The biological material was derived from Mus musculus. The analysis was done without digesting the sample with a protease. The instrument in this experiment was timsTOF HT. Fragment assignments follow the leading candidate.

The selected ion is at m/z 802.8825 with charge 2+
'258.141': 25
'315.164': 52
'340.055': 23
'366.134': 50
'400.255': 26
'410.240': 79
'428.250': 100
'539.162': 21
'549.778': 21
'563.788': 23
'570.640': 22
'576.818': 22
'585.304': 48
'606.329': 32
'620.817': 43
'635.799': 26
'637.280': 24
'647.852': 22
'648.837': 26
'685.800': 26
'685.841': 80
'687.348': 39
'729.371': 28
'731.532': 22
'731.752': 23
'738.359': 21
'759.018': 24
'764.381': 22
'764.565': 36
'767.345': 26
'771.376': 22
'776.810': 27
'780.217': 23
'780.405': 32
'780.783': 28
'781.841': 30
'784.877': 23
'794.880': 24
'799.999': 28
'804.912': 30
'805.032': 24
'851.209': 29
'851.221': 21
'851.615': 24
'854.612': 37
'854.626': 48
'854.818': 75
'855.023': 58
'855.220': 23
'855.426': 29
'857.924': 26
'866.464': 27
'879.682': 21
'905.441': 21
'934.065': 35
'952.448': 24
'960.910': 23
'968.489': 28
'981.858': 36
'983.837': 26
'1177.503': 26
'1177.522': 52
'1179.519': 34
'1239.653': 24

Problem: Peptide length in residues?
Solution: 15 residues long.

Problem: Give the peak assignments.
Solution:
366.134 y3
1177.522 y11
738.359 y14(2+)
258.141 b2
315.164 b3
428.250 b4
1239.653 b12
685.841 b13(2+)
729.371 b14(2+)
637.280 y12-17(2+)
410.240 b4-18
400.255 a4

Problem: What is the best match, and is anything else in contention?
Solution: [Acetyl]-SKGLPEARTDAAMSE (99%)

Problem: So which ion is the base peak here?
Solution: m/z 428.250 is b4: the first 4 residues (SKGL), charge 1+.

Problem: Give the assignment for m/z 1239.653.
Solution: Ion: b12. m/z: 1239.653. Corresponds to the first 12 residues (SKGLPEARTDAA), charge 1+.